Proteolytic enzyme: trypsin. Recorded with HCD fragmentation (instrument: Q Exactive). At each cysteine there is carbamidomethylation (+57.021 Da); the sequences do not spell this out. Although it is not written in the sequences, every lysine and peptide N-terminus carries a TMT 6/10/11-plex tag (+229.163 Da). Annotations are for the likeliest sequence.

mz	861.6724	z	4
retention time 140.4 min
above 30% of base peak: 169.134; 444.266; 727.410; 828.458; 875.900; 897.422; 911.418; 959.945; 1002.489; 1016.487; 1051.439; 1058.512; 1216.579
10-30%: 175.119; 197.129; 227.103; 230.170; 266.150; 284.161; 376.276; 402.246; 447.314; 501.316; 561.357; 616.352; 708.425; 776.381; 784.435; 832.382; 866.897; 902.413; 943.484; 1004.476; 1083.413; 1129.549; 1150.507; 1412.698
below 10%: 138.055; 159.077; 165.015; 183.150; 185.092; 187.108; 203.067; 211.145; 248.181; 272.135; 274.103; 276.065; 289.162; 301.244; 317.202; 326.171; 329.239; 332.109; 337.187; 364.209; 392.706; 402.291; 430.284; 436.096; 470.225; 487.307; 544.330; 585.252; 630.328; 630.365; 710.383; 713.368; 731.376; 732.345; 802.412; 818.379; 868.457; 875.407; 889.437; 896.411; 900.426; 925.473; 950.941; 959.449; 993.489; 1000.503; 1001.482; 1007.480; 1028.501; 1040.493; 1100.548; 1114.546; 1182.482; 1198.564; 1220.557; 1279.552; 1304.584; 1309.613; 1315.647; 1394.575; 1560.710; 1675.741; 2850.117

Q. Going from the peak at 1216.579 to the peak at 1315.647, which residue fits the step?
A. The distance between the peaks is 99.068, which fits the residue mass of valine (V), 99.068.

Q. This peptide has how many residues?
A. The peptide is 31 residues long.

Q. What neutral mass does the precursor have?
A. Multiplying (m/z − 1.00728) by 4 gives a neutral mass of 3442.660 Da.

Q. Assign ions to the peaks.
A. 159.077 is int AS; 169.134 is int PV-CO; 175.119 is y1; 183.150 is int PL-CO; 187.108 is int VS; 197.129 is int PV; 203.067 is int SD; 211.145 is int PL; 227.103 is int PE; 230.170 is cleaved tag; 266.150 is int PVS-H2O; 272.135 is y2-NH3; 274.103 is int ASD; 284.161 is int PVS; 289.162 is y2; 301.244 is a1; 326.171 is int PEV; 329.239 is b1; 332.109 is int DSE; 364.209 is y6++; 402.246 is y3; 444.266 is b2; 470.225 is int PVSAD; 501.316 is y4; 585.252 is int PVSADD; 630.328 is b4; 710.383 is y6-NH3; 713.368 is b5-H2O; 727.410 is y6; 731.376 is b5; 732.345 is b12++; 802.412 is b6; 828.458 is y7; 832.382 is b14++; 866.897 is b15-H2O++; 875.900 is b15++; 902.413 is b16-H2O++; 911.418 is b16++; 925.473 is y8-H2O; 943.484 is y8; 950.941 is b17-H2O++; 959.945 is b17++; 1004.476 is b8; 1007.480 is b18-H2O++; 1016.487 is b18++; 1040.493 is y9-H2O; 1058.512 is y9; 1114.546 is b20++; 1129.549 is y10; 1198.564 is y11-H2O; 1216.579 is y11; 1220.557 is b10; 1315.647 is y12; 1412.698 is y13

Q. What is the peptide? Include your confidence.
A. VDGETASDSESRAESAPLPVSADDTPEVLNR
Conf.: very strong, 99%

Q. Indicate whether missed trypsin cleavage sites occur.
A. 1, C-terminal to R12.

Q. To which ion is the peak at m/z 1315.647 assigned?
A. Assignment for m/z 1315.647: y12, i.e. the last 12 residues (VSADDTPEVLNR), charge 1+.